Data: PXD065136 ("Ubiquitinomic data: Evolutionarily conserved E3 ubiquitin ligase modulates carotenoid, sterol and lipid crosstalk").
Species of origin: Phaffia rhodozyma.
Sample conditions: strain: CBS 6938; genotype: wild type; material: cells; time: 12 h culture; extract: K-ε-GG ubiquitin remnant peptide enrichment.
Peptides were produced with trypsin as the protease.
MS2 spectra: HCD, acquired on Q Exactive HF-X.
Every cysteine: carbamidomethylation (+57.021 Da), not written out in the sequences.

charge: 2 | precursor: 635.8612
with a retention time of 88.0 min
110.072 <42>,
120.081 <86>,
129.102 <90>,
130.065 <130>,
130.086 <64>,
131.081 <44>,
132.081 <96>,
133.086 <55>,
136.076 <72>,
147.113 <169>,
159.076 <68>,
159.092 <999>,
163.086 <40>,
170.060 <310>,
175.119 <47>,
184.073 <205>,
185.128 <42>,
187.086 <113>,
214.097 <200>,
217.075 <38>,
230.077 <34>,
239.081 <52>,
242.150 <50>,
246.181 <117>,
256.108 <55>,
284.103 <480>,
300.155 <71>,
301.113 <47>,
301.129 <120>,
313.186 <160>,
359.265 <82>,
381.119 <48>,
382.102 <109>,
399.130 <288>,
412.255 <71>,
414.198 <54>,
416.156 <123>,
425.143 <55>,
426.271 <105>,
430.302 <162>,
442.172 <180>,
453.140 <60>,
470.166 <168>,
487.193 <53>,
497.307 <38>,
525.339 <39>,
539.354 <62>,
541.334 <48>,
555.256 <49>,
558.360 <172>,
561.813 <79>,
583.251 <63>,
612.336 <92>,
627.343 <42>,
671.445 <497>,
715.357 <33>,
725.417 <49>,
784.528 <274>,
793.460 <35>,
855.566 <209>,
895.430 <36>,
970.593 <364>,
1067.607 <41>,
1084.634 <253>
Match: WNDAIIQALVK
Estimated confidence: 0.99
Not ruled out: n/a
Theoretical neutral mass: 1269.7081 Da; Precursor mass error: -0.2 ppm; Matched intensity: 68%; Neutral mass: 1269.708 Da; Order not fixed by the main ion series: none
Peak labels: Imm-W 159.092, y6 671.445, b2-NH3 284.103, y9 970.593, b3-NH3 399.130, y7 784.528, y10 1084.634, y8 855.566, y5 558.360, y1 147.113, b4-NH3 470.166, y4 430.302, internal IQA 313.186, b3 416.156, b2 301.129, y2 246.181, internal AIIQ 426.271, y1-H2O 129.102, y3 359.265, internal DAI 300.155, internal QALV 412.255, y1-NH3 130.086, b5-NH3 583.251, internal NDAI 414.198, b4 487.193, internal IQ 242.150, y5-NH3 541.334, internal NDA 301.113, parent-NH3++ 627.343, internal AI 185.128, y10-NH3 1067.607, b8-NH3 895.430, internal ND 230.077